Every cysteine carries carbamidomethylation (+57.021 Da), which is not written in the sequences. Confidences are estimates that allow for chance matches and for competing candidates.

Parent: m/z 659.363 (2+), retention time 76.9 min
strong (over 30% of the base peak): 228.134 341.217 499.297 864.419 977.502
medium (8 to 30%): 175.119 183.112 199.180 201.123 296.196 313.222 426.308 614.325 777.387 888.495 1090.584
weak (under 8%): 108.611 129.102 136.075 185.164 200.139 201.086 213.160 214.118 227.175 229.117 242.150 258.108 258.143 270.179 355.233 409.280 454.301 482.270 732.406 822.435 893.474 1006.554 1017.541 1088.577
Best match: AGVLLSYDPNLR
Match confidence: 0.99
Modifications: none
Calculated mass: 1316.7089 Da
Intensity explained: 83%
Backbone bonds with an ion: 7 of 11
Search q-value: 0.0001
Measured neutral mass: 1316.711 Da
Annotated peaks: {"y1": 175.119, "y4": 499.297, "y5": 614.325, "y6": 777.387, "y7": 864.419, "y8": 977.502, "y9": 1090.584, "b3": 228.134, "b4": 341.217, "b5": 454.301, "y4-NH3": 482.270, "a3": 200.139, "a4": 313.222, "a5": 426.308, "int. LS-H2O": 183.112, "int. VL-CO": 185.164, "int. LL-CO": 199.180, "int. LS": 201.123, "int. VL": 213.160, "int. LL": 227.175, "int. GVL": 270.179, "Imm-Y": 136.075}
Probable second peptide in the scan: AAAVLASDGGFVIK (2+), giving b3 214.118, y8 822.435, y9 893.474, y10 1006.554

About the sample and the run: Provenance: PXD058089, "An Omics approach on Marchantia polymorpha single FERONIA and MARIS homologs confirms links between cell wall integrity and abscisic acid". The biological source of the sample is Marchantia polymorpha. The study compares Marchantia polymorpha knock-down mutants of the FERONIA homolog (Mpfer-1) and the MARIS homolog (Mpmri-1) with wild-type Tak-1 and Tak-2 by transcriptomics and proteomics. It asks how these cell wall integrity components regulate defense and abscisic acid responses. Experimental condition: run type: fraction series; material: thallus with rhizoids; pooled conditions: Tak-1, Tak-2, Mpfer-1, Mpmri-1; extract: strong cation exchange fractionation; fraction: SCX fraction 5. Protease used: trypsin. For these measurements the instrument was Q Exactive Plus and fragmentation was done by HCD.